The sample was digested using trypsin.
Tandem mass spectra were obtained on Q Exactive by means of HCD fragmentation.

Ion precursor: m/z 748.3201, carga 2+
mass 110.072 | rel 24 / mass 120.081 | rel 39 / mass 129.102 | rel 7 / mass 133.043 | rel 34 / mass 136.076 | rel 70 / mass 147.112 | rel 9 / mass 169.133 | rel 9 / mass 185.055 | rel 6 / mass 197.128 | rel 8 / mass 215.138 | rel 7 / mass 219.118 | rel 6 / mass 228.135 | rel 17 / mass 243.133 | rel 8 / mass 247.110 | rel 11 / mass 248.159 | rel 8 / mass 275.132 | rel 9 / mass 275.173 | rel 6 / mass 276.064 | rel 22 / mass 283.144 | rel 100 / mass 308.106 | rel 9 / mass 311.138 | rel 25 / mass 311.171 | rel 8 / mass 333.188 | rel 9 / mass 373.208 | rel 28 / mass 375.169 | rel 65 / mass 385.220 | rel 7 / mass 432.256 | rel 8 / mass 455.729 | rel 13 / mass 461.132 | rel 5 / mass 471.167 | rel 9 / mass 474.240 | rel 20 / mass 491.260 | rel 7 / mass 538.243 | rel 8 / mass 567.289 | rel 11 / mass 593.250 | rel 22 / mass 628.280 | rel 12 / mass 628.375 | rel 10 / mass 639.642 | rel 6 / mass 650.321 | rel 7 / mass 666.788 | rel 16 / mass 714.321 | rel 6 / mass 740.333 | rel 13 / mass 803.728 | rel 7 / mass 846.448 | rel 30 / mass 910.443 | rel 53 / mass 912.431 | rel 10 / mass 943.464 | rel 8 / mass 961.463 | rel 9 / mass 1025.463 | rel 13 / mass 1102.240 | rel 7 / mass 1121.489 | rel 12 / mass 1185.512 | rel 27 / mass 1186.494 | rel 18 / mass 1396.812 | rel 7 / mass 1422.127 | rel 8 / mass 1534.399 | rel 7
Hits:
1) YFC[Carbamidomethyl]DPVM[Oxidation]GHPEK, firm, 99%
Modifications: carbamidomethylation on C3 and oxidation on M7; Formula: C66H94N16O20S2; Calculated mass: 1494.6272 Da; Bonds covered: 8 of 11; Neutral mass: 1494.626 Da
Matched peaks:
  110.07 immonium H
  120.08 immonium F
  129.10 y1-H2O
  133.04 immonium C(cam)
  136.08 immonium Y
  147.11 y1
  169.13 int. PV-CO
  197.13 int. PV
  247.11 int. VM[Oxidation]
  276.06 int. C[Carbamidomethyl]D
  283.14 a2
  308.11 int. FC[Carbamidomethyl]
  311.14 b2
  373.21 y3
  455.73 y8²⁺
  471.17 b3
  538.24 int. PVM[Oxidation]GH
  567.29 y5
  593.25 y10²⁺
  650.32 y6-CH4SO
  666.79 y11²⁺
  714.32 y6
  846.45 y8-CH4SO
  910.44 y8
  1025.46 y9
  1185.51 y10